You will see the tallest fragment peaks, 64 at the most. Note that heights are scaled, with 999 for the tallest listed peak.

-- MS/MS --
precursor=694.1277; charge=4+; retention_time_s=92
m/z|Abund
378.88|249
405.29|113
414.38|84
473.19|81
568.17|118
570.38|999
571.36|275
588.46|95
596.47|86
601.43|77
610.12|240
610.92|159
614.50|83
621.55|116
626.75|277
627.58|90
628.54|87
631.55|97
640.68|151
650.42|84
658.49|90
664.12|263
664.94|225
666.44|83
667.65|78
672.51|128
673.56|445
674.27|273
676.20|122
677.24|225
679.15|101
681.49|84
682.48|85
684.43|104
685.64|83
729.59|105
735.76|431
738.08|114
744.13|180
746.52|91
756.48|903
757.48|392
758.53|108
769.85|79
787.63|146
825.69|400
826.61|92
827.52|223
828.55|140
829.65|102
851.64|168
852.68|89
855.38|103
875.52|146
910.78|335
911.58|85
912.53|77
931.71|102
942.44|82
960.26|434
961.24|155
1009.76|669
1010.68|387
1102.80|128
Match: LTM[+15.9949]LLLQLPHIGQVQC[+57.0215]GVWPAQVR (very strong, 99%)
Modified residues: oxidation on M3 and carbamidomethylation on C16
Chemical formula: C125H205N35O32S2
Calculated mass: 2772.4931 Da
Intensity explained: 40%
Backbone bonds with an ion: 10 of 23
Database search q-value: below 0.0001
Observed mass: 2772.482 Da
Order not fixed by the main ion series: L1-L5, L6-L8, P9-Q13, A21-R24
Interpreted peaks:
473.19	y4
570.38	y5
756.48	y6
378.88	y6^2+
855.38	y7
588.46	b5
942.44	b8
738.08	b13^2+
787.63	b14^2+
851.64	b15^2+
931.71	b16^2+
960.26	b17^2+
1009.76	b18^2+
1102.80	b19^2+
571.36	y5 M+1
757.48	y6 M+1

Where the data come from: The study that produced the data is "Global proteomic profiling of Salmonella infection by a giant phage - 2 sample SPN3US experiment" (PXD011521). The proteins underwent trypsin digestion. Run on LTQ Orbitrap Velos. Fragment tolerance: 0.5 m/z.